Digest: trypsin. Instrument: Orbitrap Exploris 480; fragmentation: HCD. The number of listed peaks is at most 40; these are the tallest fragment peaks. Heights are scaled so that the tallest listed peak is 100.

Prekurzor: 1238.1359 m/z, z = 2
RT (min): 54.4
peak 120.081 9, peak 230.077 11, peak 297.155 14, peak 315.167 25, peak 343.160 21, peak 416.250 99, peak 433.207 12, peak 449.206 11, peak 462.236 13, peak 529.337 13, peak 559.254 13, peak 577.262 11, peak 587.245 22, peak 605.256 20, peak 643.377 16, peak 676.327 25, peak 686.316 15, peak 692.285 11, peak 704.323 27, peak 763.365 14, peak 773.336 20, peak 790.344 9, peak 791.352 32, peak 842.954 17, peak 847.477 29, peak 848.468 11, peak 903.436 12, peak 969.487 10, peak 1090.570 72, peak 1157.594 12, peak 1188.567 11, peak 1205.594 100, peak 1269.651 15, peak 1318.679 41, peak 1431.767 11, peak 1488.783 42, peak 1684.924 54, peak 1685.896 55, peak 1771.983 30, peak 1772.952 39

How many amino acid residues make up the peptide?
Residue count: 24.

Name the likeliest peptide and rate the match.
- GDGIFDVSPVGLIN(deam)GWGFNLPTAK 0.99

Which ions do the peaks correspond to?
{"120.08": "imm(F)", "230.08": "b3", "315.17": "a4", "343.16": "b4", "416.25": "y4", "433.21": "internal DGIF", "449.21": "internal FDVS", "529.34": "y5", "577.26": "a6", "587.25": "b6-H2O", "605.26": "b6", "643.38": "y6", "676.33": "a7", "686.32": "b7-H2O", "704.32": "b7", "763.37": "a8", "773.34": "b8-H2O", "791.35": "b8", "842.95": "y16 2+", "847.48": "y8", "1090.57": "y10", "1157.59": "b12", "1188.57": "y11-NH3", "1205.59": "y11", "1318.68": "y12", "1431.77": "y13", "1488.78": "y14", "1684.92": "y16"}

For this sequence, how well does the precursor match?
Taking 1238.1314 as the calculated m/z, the error equals +3.7 ppm.